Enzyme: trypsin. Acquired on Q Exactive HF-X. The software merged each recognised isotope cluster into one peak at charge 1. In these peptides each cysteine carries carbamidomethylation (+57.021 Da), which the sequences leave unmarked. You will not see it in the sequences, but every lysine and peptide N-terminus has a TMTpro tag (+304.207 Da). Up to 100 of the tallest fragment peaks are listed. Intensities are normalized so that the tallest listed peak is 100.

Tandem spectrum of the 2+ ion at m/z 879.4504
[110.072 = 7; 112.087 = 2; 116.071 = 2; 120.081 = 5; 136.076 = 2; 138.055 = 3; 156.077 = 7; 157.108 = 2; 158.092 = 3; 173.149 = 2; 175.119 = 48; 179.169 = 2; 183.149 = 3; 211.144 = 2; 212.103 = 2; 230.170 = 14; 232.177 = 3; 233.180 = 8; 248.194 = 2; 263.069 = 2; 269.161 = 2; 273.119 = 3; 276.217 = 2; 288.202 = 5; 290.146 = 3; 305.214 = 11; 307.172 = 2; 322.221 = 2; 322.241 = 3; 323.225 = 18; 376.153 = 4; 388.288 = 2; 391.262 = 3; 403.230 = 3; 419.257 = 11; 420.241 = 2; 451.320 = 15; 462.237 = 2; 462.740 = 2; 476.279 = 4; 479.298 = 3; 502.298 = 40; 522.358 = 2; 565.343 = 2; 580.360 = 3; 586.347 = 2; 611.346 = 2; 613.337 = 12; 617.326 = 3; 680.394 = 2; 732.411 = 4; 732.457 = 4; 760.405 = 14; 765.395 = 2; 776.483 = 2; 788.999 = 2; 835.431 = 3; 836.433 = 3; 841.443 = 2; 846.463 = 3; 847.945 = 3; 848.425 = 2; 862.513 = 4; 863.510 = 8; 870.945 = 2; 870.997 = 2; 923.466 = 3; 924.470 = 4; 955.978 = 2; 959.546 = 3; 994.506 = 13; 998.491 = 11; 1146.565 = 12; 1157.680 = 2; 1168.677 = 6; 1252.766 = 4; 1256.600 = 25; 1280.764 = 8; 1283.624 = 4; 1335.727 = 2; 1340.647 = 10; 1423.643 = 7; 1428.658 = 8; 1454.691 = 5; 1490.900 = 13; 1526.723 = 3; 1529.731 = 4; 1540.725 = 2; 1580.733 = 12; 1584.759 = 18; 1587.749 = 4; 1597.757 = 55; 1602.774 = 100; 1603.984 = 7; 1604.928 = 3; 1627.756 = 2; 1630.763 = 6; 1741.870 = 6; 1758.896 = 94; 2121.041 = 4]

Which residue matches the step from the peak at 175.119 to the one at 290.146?
The peaks are 115.027 apart, matching aspartate (D) with residue mass 115.027.

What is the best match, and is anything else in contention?
* NGHFYAFDVIDR (high)

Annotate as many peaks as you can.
{"110.072": "Imm-H", "112.087": "Imm-R-NH3", "120.081": "Imm-F", "136.076": "Imm-Y", "157.108": "y1-H2O", "158.092": "y1-NH3", "175.119": "y1", "273.119": "y2-NH3", "290.146": "y2", "305.214": "tag ion", "391.262": "a1", "403.230": "y3", "419.257": "b1", "476.279": "b2", "502.298": "y4", "613.337": "b3", "617.326": "y5", "732.411": "a4", "760.405": "b4", "835.431": "y7", "836.433": "y7 M+1", "870.945": "parent-NH3++", "923.466": "b5", "994.506": "b6", "998.491": "y8", "1256.600": "b8"}

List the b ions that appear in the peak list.
b1, b2, b3, b4, b5, b6 and b8.